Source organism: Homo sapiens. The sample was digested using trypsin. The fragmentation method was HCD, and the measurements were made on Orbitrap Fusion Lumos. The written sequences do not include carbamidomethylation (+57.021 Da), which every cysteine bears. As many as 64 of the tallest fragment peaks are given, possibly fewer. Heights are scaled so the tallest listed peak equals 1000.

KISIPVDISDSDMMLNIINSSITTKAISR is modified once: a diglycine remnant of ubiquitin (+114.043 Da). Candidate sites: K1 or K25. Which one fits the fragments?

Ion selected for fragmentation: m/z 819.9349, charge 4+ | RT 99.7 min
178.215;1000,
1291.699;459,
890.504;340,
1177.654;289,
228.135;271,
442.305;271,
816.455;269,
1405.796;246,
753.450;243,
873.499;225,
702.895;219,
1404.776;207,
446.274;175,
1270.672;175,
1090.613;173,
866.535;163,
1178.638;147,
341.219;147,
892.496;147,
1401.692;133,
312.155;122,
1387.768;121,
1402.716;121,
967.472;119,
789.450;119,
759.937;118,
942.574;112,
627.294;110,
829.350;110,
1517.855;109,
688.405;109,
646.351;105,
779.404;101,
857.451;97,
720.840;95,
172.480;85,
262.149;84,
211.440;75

The site is K25, and the peptide is written KISIPVDISDSDMMLNIINSSITTK(gg)AISR. Compatible with b4 at 442.305, y7 at 890.504 and y11 at 1291.699: K25. Not compatible: K1.

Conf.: 0.99
Marked peaks:
- 262.149: y2
- 446.274: y4
- 688.405: y5
- 789.450: y6
- 890.504: y7
- 1090.613: y9
- 1177.654: y10
- 1291.699: y11
- 646.351: y11^2
- 1404.776: y12
- 702.895: y12^2
- 1517.855: y13
- 816.455: y14^2
- 442.305: b4
- 753.450: b7
- 866.535: b8
- 1270.672: b12
- 1401.692: b13
- 1387.768: y12-NH3
- 228.135: internal LN
- 312.155: internal PVD
- 341.219: internal LNI
- 627.294: internal PVDISD